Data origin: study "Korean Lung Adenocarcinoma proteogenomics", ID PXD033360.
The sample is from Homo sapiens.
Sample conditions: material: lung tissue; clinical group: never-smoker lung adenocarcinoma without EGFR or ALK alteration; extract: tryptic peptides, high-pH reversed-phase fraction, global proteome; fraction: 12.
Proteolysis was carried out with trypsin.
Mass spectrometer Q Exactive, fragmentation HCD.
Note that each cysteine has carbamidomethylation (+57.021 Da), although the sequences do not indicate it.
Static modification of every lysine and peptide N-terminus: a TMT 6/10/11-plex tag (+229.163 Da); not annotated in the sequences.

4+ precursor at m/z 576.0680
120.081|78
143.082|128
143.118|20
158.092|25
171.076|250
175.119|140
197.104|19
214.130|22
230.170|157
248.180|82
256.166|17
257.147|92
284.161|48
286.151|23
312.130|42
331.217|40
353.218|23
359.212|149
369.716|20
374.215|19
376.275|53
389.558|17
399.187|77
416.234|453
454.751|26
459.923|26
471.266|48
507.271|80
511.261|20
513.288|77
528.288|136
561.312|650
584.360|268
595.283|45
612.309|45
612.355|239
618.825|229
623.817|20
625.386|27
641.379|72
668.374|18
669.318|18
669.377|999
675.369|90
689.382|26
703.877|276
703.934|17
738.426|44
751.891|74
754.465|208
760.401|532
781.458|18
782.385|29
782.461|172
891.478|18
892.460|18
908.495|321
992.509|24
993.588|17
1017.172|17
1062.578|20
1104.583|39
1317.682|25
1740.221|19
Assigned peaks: y1 at 175.119; y4 at 374.215; y5 at 471.266; y6 at 528.288; y8 at 738.426; y8(2+) at 369.716; y10 at 908.495; y10(2+) at 454.751; y12(2+) at 561.312; y13(2+) at 618.825; y14(2+) at 675.369; y15(2+) at 703.877; y16(2+) at 760.401; y16(3+) at 507.271; b1 at 359.212; b2 at 416.234; b3 at 513.288; b4 at 612.355; b5 at 669.377; b6 at 782.461; y1-17 at 158.092; y3-17 at 286.151; y6-17 at 511.261; y12-17 at 1104.583; y16-17(2+) at 751.891; a1 at 331.217; a4 at 584.360; a5 at 641.379; a6 at 754.465; int(P[Oxidation]G-28) at 143.082; int(P[Oxidation]G) at 171.076; int(GR) at 214.130; int(GLP[Oxidation]) at 284.161; int(P[Oxidation]GID) at 399.187; int(P[Oxidation]GIDGR) at 612.309; tag ion at 230.170
Assignment: EGPVGLP[Oxidation]GIDGRP[Oxidation]GPIGPAGAR
Conf.: 75%